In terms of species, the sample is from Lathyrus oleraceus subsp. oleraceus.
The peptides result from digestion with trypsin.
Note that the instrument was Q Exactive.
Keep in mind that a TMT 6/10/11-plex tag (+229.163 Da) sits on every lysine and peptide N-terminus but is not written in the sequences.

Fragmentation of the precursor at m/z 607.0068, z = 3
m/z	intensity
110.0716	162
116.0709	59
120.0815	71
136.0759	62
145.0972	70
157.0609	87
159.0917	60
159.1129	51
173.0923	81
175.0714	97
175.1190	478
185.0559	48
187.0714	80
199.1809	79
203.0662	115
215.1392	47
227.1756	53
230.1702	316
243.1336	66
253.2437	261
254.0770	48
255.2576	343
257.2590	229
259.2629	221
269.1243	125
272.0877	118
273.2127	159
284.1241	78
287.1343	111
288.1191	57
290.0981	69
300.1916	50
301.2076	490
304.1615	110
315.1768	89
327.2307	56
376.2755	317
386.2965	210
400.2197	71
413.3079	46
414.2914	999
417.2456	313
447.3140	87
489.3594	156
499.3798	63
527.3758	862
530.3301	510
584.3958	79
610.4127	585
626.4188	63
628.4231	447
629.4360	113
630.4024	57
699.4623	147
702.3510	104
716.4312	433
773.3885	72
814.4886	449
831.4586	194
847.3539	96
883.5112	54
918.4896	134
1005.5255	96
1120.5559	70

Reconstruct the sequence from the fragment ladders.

For precursor m/z 607.0068 and charge 3+: neutral mass 1817.999 Da.

y ions: C-terminus first, starting mass water plus a proton (19.018):
y1 175.1190: +156.1012 = R
y2 304.1615: +129.0425 = E
y3 417.2456: +113.0841 = L/I
y4 530.3301: +113.0845 = L/I
y6 716.4312: +186.1011 = a gap, perhaps S + V
y7 831.4586: +115.0274 = D
y8 918.4896: +87.0310 = S
y9 1005.5255: +87.0359 = S
y10 1120.5559: +115.0304 = D
MH+ minus the last y ion: 698.45 = residues not identified by this step

Beginning at a proton (1.007), read the b ions from the N-terminus:
b1 301.2076: +300.2003 = A with the terminal +229.16
b2 414.2914: +113.0838 = L/I
b3 527.3758: +113.0844 = L/I
b4 628.4231: +101.0473 = T
b5 699.4623: +71.0392 = A
b6 814.4886: +115.0263 = D

What the steps support is ALLTADSSD<186.1011>LLER; they leave the rest open. L = Leu or Ile.

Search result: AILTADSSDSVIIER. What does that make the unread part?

SV accounts for the 186.1011 gap (calc. 186.100).
The peptide's calculated mass is 1817.994 Da.

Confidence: 0.99
Fragment annotation:
145.0972: internal TA-CO
157.0609: internal SS-H2O
173.0923: internal TA
175.0714: internal SS
175.1190: y1
185.0559: internal DS-H2O
187.0714: internal AD
199.1809: internal IL-CO
203.0662: internal DS
215.1392: internal LT
227.1756: internal IL
230.1702: tag ion
243.1336: internal IE
272.0877: internal DSS-H2O
273.2127: a1
287.1343: y2-NH3
288.1191: internal TAD
290.0981: internal DSS
300.1916: internal SVI
301.2076: b1
304.1615: y2
386.2965: a2
400.2197: y3-NH3
414.2914: b2
417.2456: y3
499.3798: a3
527.3758: b3
530.3301: y4
610.4127: b4-H2O
628.4231: b4
699.4623: b5
716.4312: y6
814.4886: b6
831.4586: y7
883.5112: b7-H2O
918.4896: y8
1005.5255: y9
1120.5559: y10